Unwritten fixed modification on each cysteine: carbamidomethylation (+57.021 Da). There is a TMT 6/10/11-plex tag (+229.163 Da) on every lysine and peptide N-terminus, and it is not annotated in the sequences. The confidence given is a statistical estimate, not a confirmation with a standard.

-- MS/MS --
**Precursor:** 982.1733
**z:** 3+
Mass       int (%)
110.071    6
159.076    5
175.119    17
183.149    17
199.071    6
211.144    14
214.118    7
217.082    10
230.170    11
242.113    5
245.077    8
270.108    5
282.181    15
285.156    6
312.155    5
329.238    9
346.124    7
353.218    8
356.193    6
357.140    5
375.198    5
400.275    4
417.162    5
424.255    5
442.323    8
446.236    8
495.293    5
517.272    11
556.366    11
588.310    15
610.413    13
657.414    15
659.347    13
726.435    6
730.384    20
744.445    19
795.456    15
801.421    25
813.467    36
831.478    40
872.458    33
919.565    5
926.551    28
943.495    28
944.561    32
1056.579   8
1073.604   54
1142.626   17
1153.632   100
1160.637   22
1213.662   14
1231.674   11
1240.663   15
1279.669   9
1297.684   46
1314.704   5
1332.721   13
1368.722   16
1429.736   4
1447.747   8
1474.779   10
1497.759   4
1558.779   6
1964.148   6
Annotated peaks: 175.119 = y1, 375.198 = y3, 446.236 = y4, 517.272 = y5, 588.310 = y6, 659.347 = y7, 730.384 = y8, 801.421 = y9, 872.458 = y10, 943.495 = y11, 1056.579 = y12, 1153.632 = y13, 1240.663 = y14, 1297.684 = y15, 1368.722 = y16, 1497.759 = y17, 329.238 = b1, 442.323 = b2, 556.366 = b3, 657.414 = b4, 744.445 = b5, 831.478 = b6, 944.561 = b7, 1073.604 = b8, 1160.637 = b9, 1231.674 = b10, 1332.721 = b11, 1447.747 = b12, 1279.669 = y15-H2O, 726.435 = b5-H2O, 813.467 = b6-H2O, 926.551 = b7-H2O, 1142.626 = b9-H2O, 1213.662 = b10-H2O, 1314.704 = b11-H2O, 1429.736 = b12-H2O, 1558.779 = b13-H2O, 159.076 = int SA, 183.149 = int PL-CO, 199.071 = int ES-H2O, 211.144 = int PL, 214.118 = int AAA, 217.082 = int ES, 242.113 = int GSP, 245.077 = int DE, 282.181 = int PLA, 285.156 = int AAAA, 346.124 = int TDE, 353.218 = int PLAA, 417.162 = int ATDE, 424.255 = int PLAAA, 495.293 = int PLAAAA, 230.170 = intact tag
ID: VLNTSSLESATDEAGSPLAAAAAAAAAER - 0.99
Mods: only the fixed ones | Elemental formula: C120[13C]4H207N34[15N]O47 | Bond coverage: 27 of 28 | Species: Homo sapiens | Neutral mass: 2943.498 Da

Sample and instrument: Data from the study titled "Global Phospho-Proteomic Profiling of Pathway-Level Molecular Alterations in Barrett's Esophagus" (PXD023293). Sample origin: Homo sapiens. Sample details: material: esophageal biopsy; multiplexed: Barrett's esophagus, paired adjacent normal and non-Barrett's control biopsies. Proteolytic enzyme: trypsin. Instrument used: Q Exactive HF-X. Fragment peaks have been charge-reduced to 1+ wherever their charge could be determined.